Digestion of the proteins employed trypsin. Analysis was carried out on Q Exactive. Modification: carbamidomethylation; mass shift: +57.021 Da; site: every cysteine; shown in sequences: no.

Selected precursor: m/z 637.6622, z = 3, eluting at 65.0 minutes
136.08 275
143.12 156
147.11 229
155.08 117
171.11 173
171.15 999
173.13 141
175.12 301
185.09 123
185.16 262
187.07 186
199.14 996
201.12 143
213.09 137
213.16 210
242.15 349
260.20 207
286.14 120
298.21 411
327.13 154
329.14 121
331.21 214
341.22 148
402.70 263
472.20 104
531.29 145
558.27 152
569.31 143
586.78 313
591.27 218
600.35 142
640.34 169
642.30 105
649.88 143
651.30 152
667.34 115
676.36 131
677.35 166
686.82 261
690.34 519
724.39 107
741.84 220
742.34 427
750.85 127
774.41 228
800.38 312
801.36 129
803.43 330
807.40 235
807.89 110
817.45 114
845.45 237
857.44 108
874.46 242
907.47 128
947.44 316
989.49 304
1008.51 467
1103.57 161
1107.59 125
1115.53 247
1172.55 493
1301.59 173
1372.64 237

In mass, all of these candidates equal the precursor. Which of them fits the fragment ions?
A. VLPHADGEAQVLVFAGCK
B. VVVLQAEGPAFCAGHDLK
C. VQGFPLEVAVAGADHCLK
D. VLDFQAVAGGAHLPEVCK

Answer: B
Counting the matched b and y ions gives 3 for A, 18 for B, 3 for C and 3 for D.

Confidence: confident, 99%
Labelled peaks: 147.11 (y1+), 155.08 (internal-GP), 171.15 (a2+), 185.16 (internal-VL-CO), 187.07 (internal-EG), 199.14 (b2+), 213.16 (internal-VL), 242.15 (internal-LQ), 260.20 (y2+), 298.21 (b3+), 329.14 (internal-QAE), 341.22 (internal-VLQ), 558.27 (y10++), 569.31 (y5+), 586.78 (y11++), 640.34 (y6+), 642.30 (y12-H2O++), 651.30 (y12++), 686.82 (y13++), 741.84 (y14-H2O++), 742.34 (y14-NH3++), 750.85 (y14++), 800.38 (y7+), 807.40 (y15++), 947.44 (y8+), 1115.53 (y10+), 1172.55 (y11+), 1301.59 (y12+), 1372.64 (y13+)